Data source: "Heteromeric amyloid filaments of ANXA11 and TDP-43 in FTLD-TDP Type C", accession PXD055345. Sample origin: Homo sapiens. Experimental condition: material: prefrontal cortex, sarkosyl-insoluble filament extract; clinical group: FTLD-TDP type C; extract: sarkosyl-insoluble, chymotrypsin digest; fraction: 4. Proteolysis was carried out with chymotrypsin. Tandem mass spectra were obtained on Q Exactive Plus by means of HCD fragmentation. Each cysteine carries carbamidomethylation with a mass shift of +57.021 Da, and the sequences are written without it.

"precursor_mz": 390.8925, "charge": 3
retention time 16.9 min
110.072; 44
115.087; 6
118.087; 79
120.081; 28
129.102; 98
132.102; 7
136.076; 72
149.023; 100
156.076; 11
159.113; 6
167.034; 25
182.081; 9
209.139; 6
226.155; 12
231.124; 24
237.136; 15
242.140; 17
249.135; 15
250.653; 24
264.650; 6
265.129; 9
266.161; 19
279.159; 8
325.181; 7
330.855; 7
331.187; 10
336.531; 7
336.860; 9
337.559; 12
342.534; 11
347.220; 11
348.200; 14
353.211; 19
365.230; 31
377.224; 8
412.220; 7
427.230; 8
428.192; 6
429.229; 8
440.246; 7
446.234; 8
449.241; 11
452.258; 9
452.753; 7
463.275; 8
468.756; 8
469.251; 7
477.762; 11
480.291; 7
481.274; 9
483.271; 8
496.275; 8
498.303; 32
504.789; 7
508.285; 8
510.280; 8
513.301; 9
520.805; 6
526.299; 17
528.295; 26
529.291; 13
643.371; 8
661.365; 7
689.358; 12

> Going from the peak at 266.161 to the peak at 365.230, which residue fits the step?
The two peaks differ by 99.069; this matches valine (V), residue mass 99.068.

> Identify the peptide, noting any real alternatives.
KHVYPKNSVV
Chance of being right: 99%

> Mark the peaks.
y1 = 118.087, y6 = 643.371, b2 = 266.161, b3 = 365.230, b4 = 528.295, b4 2+ = 264.650, b6 2+ = 377.224, b8 2+ = 477.762, b2-NH3 = 249.135, b3-H2O = 347.220, b3-NH3 = 348.200, b4-H2O = 510.280, b8-H2O 2+ = 468.756, b8-NH3 2+ = 469.251, internal PKNS = 427.230, internal PKNSV = 526.299, immonium H = 110.072, immonium Y = 136.076

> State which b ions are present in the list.
b2, b3, b4, b6 and b8.

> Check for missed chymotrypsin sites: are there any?
No.

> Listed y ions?
y1 and y6.